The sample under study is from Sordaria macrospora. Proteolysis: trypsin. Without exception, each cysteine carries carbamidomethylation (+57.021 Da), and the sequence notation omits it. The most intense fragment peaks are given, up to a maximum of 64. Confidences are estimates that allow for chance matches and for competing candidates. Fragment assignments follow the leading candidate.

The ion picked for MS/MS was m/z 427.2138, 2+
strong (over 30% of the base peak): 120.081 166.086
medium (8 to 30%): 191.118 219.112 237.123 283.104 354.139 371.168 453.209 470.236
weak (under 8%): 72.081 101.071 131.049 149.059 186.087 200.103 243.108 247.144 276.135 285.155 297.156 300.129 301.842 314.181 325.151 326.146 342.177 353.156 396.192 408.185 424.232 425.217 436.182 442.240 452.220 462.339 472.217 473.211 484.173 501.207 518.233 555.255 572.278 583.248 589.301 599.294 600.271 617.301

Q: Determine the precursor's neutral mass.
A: It is 852.413 Da, since (m/z − 1.00728) × 2 gives that value.

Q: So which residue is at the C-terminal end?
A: Residue: phenylalanine (F).

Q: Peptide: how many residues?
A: A total of 8 residues.

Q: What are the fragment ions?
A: 166.086 [y1], 237.123 [y2], 186.087 [b2], 300.129 [b3], 371.168 [b4], 470.236 [b5], 617.301 [b6], 219.112 [y2-H2O], 283.104 [b3-NH3], 353.156 [b4-H2O], 354.139 [b4-NH3], 452.220 [b5-H2O], 453.209 [b5-NH3], 599.294 [b6-H2O], 600.271 [b6-NH3], 101.071 [a1], 442.240 [a5], 243.108 [int. GNA], 247.144 [int. VF], 285.155 [int. NAV], 342.177 [int. GNAV], 72.081 [immonium V], 120.081 [immonium F]

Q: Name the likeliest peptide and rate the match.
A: QGNAVFAF (confidence 0.99)

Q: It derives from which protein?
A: SCP2 domain-containing protein (SMACR_06565, A0A8S8ZZZ9), residues 34 to 41.

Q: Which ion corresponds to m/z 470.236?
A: m/z 470.236: b5, the first 5 residues (QGNAV), charge 1+.

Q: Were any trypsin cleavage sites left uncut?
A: None present.